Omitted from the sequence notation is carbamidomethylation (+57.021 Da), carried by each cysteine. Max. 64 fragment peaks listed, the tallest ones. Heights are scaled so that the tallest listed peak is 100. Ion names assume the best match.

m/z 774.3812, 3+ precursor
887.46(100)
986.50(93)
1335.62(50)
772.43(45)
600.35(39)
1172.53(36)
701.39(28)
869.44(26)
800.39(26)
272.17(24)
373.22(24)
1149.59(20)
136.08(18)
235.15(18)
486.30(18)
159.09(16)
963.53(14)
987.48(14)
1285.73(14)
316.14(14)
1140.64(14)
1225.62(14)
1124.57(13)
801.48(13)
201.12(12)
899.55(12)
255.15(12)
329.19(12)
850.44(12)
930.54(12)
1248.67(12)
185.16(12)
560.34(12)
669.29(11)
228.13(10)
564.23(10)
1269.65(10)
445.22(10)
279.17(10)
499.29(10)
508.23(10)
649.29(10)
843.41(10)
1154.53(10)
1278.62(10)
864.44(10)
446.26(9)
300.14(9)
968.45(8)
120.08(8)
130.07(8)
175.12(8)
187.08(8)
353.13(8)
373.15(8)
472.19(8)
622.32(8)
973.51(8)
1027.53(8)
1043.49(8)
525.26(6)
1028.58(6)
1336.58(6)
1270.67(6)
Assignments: 175.12 [y1] | 272.17 [y2] | 373.22 [y3] | 486.30 [y4] | 600.35 [y5] | 701.39 [y6] | 772.43 [y7] | 887.46 [y8] | 1149.59 [y10] | 1278.62 [y11] | 800.39 [b8] | 1043.49 [b10] | 1172.53 [b11] | 255.15 [y2-NH3] | 869.44 [y8-H2O] | 669.29 [b7-H2O] | 968.45 [b9-H2O] | 1154.53 [b11-H2O] | 185.16 [a2] | 228.13 [int(NL)] | 373.15 [int(WGE)] | 136.08 [Y immonium] | 159.09 [W immonium]
Shortlist:
* VLGGEACLWGEYVDATNLTPR (firm)
PTMs: only the fixed ones | Formula: C102H157N27O33S | Calculated monoisotopic mass: 2320.1158 Da | Explained intensity: 48% | Backbone bonds with an ion: 11 of 20 | Protein match: Beta-hexosaminidase subunit beta (HEXB, Q29548) | Residues the ladder does not order: V1-L8, W9-G10, Y12-V13

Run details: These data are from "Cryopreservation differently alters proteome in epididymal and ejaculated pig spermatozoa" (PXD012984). Species: Sus scrofa domesticus. Proteins were digested with trypsin. Instrument: TripleTOF 5600.